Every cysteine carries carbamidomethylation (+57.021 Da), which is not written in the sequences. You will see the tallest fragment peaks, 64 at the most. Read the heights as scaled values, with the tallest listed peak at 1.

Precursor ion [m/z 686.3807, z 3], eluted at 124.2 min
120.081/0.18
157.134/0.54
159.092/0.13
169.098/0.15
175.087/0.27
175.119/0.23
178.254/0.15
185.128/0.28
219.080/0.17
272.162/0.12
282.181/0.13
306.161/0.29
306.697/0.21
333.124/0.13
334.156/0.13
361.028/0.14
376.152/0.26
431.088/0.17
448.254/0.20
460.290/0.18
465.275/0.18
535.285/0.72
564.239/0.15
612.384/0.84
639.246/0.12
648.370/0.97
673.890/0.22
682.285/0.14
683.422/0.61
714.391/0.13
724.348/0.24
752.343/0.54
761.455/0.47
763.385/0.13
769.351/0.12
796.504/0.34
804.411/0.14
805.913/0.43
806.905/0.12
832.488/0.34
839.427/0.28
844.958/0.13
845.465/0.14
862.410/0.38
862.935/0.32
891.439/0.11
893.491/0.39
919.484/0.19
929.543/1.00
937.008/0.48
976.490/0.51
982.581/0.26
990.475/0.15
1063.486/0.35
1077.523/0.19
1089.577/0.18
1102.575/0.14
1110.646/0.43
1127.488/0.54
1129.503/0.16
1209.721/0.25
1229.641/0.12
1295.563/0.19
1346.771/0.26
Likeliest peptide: ALSPNEVHVQWLAPLVQR
Assignment confidence: 99%
Runners-up: none
Calculated mass: 2056.1218 Da; Cleavages seen: 11 of 17; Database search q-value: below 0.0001; Protein match: Fibronectin type-III domain-containing protein (let-805, Q9UB28); Location: 1920-1937; Observed mass: 2056.120 Da; Stretches of unproven order: A1-L2, N5-V7, P14-Q17
Fragment assignments: 157.134 = a2, 159.092 = imm. W, 175.119 = y1, 185.128 = b2, 272.162 = b3, 282.181 = internal-LAP, 306.697 = y5++, 612.384 = y5, 673.890 = y11++, 683.422 = y6, 763.385 = b14-NH3++, 796.504 = y7, 844.958 = y14++, 845.465 = y14++ iso1, 893.491 = y15++, 937.008 = y16++, 982.581 = y8, 1110.646 = y9, 1209.721 = y10, 1346.771 = y11

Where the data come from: In terms of species, the sample is from Caenorhabditis elegans. Conditions of this sample: material: whole body; genotype: wild type; treatment: Escherichia coli OP50 (control); time: 12 h post L4 (young adult); medium: peptone-free medium plates. Enzyme used for proteolysis: trypsin. The spectra come from Orbitrap Fusion Lumos, and fragmentation was by HCD.